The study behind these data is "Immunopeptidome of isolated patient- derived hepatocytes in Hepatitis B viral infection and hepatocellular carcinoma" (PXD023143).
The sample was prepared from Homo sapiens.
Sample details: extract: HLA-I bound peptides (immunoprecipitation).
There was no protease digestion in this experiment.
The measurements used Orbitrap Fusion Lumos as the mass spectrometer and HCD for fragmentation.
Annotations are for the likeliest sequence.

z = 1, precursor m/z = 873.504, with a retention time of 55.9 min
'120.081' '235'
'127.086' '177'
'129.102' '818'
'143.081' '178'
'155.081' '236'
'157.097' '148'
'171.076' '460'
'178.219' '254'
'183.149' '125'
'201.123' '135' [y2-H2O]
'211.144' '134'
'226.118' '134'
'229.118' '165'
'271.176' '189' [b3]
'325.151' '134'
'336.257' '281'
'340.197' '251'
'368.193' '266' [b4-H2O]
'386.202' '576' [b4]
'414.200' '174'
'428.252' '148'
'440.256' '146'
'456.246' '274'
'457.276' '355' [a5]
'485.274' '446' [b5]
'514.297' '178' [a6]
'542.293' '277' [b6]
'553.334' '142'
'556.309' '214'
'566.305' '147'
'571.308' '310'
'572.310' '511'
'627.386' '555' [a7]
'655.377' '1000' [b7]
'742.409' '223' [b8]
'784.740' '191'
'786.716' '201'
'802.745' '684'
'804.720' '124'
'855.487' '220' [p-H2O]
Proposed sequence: KAADVGISL
ID confidence: 0.99
Calculated mass: 872.4967 Da
Protein match: Polyamine-transporting ATPase 13A2 (ATP13A2, Q9NQ11)
Protein positions: 887-895
Precursor neutral mass: 872.497 Da
Order not shown by the fragments: K1-A3